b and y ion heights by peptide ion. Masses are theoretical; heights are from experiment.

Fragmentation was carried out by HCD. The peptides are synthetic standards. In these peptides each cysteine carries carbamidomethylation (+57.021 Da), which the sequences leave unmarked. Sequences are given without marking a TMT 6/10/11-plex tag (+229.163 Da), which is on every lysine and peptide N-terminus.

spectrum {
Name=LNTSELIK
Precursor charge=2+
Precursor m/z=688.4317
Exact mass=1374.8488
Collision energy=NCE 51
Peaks
[343.254, 100] b1
[376.276, 86] y1
[457.297, 80] b2
[489.360, 30] y2
[558.345, 49] b3
[602.444, 9] y3
[645.377, 49] b4
[731.486, 6] y4
[774.419, 61] b5
[818.518, 6] y5
[887.504, 10] b6
}

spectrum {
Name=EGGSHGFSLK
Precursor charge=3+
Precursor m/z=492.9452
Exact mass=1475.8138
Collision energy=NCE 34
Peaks
[349.177, 60] b5(2+)
[359.213, 2] b1
[376.276, 48] y1
[377.688, 100] b6(2+)
[451.222, 15] b7(2+)
[459.274, 5] y6(2+)
[473.256, 11] b3
[489.360, 30] y2
[494.738, 12] b8(2+)
[559.811, 3] y9(2+)
[560.288, 69] b4
[576.392, 66] y3
[697.347, 7] b5
[723.460, 25] y4
[754.368, 6] b6
[780.482, 47] y5
}

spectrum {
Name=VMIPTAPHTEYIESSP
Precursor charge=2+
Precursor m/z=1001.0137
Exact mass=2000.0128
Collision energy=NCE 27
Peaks
[116.071, 1] y1
[203.103, 2] y2
[329.239, 7] b1
[460.279, 9] b2
[538.810, 9] b8(2+)
[573.363, 26] b3
[589.334, 12] b9(2+)
[653.855, 51] b10(2+)
[735.387, 100] b11(2+)
[771.464, 5] b5
[791.929, 66] b12(2+)
[842.501, 30] b6
[856.450, 88] b13(2+)
[899.966, 38] b14(2+)
[943.482, 36] b15(2+)
[1076.612, 7] b8
[1159.527, 5] y10
[1177.660, 3] b9
[1306.703, 4] b10
[1428.664, 5] y13
[1469.766, 2] b11
}

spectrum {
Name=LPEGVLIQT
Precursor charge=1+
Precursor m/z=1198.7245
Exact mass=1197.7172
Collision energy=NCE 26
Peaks
[248.124, 2] y2
[343.254, 30] b1
[440.307, 2] b2
[474.292, 1] y4
[569.350, 20] b3
[626.371, 10] b4
[725.440, 48] b5
[838.524, 72] b6
[856.477, 86] y8
[951.608, 100] b7
[1079.666, 64] b8
}